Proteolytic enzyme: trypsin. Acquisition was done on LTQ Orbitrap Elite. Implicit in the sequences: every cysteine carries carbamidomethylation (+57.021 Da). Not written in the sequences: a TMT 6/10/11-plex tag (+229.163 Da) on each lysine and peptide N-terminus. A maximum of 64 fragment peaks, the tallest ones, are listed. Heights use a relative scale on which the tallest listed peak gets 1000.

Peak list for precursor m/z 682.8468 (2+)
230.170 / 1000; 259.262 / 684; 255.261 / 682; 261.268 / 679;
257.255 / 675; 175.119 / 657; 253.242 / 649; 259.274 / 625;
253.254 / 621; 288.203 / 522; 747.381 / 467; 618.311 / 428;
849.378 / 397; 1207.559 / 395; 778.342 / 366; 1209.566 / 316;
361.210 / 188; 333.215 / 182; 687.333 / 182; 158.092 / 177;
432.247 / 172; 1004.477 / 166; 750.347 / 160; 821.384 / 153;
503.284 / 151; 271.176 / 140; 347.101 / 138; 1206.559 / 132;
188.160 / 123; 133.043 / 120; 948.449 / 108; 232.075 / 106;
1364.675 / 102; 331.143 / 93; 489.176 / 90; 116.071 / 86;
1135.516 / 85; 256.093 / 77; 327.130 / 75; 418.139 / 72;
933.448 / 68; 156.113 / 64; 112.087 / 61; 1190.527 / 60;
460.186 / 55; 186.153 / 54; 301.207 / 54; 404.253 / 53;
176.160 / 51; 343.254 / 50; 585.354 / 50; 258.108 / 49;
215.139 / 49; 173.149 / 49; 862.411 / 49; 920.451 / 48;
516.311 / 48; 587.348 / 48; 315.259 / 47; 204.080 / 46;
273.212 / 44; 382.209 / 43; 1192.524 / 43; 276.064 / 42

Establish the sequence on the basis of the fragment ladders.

For the precursor at m/z 682.8468 in charge state 2+, the neutral mass is 1363.679 Da.

Start at 19.018 (water plus a proton) and follow the y series from the C-terminus:
y1 175.119: +156.101 = R
y2 288.203: +113.084 = L/I
y4 516.311: +228.108 = tentatively D + L/I, or E + V, or M + P, order unknown
y5 587.348: +71.037 = A
y6 747.381: +160.033 = C(+57.02)
y7 862.411: +115.030 = D
y8 933.448: +71.037 = A
y9 1004.477: +71.029 = A
MH+ - last y ion: 360.21 = M with the terminal +229.16

The b series is read from the N-terminus and starts from a proton (1.007):
b1 361.210: +360.203 = M with the terminal +229.16
b2 432.247: +71.037 = A
b3 503.284: +71.037 = A
b4 618.311: +115.027 = D
b5 778.342: +160.031 = C(+57.02)
b6 849.378: +71.036 = A
b7 948.449: +99.071 = V
From the end of the b ladder to the whole peptide (MH+, less water): 398.23 = unidentified residues

Given the precursor mass, the b ion at 948.449 and the y ion at 288.203 break bonds that are 129.04 apart: E

Assigned peptide MAADCAVELR, theoretical mass 1363.679 Da. The steps do not tell L from I, so the letters chosen there are not shown by the ladders.

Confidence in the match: 99%
Explained peaks: y1 (175.119), y2 (288.203), y4 (516.311), y5 (587.348), y6 (747.381), y7 (862.411), y8 (933.448), y9 (1004.477), b1 (361.210), b2 (432.247), b3 (503.284), b4 (618.311), b5 (778.342), b6 (849.378), b7 (948.449), y1-NH3 (158.092), y2-NH3 (271.176), a1 (333.215), a2 (404.253), a5 (750.347), a6 (821.384), a7 (920.451), int. AAD (258.108), int. CAV (331.143), int. ADC (347.101), int. AADC (418.139), int. CAVE (460.186), immonium R-NH3 (112.087), immonium C(cam) (133.043), cleaved tag (230.170)